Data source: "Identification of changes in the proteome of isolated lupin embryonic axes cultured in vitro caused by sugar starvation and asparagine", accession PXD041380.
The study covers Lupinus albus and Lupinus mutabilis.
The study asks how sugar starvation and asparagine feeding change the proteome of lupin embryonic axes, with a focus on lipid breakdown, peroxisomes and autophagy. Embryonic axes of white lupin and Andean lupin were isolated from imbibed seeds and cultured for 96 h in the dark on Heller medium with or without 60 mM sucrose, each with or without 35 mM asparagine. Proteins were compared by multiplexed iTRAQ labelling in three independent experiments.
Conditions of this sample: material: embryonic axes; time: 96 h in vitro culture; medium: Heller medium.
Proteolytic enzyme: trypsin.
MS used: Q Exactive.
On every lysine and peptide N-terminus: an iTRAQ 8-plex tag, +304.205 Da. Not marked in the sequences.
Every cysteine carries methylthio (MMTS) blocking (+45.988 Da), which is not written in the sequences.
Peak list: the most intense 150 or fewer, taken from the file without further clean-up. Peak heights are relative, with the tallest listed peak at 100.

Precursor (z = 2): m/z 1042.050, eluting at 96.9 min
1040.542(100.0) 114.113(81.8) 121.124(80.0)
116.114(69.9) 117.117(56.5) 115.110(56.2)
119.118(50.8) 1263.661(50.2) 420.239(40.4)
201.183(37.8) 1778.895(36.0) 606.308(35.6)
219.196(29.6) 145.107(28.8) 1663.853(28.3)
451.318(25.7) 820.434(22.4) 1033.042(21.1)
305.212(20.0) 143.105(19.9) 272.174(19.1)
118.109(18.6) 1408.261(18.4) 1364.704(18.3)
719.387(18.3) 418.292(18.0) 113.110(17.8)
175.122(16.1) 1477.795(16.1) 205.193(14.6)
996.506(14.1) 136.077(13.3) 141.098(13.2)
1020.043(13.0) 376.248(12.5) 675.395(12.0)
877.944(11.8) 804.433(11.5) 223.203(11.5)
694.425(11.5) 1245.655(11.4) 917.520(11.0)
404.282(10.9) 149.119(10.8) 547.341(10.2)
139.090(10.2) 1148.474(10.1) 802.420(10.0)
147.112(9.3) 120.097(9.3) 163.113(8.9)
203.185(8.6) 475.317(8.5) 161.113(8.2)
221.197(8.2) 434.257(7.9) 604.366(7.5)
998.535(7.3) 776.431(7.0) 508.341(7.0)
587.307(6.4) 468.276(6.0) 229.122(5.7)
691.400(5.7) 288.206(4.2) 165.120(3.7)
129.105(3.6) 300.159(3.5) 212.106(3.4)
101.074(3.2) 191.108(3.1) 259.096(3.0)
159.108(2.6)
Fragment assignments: {"113.110": "tag reporter", "114.113": "tag reporter", "115.110": "tag reporter", "116.114": "tag reporter", "117.117": "tag reporter", "118.109": "tag reporter", "119.118": "tag reporter", "136.077": "immonium Y", "175.122": "y1", "288.206": "y2", "300.159": "int GEI", "305.212": "whole tag", "420.239": "b1", "606.308": "b3", "675.395": "y5-H2O", "719.387": "b4", "802.420": "b5-H2O", "804.433": "y6-H2O", "820.434": "b5", "996.506": "y8", "1033.042": "precursor-H2O 2+", "1245.655": "y11-H2O", "1263.661": "y11", "1364.704": "y12", "1477.795": "y13", "1663.853": "y15"}
Putative peptide: DGEITPGISSEEYILR
Reliability: 0.90
Mods: only the fixed ones
Residues whose order the peaks leave open: G2-E3, P6-I8, S9-I14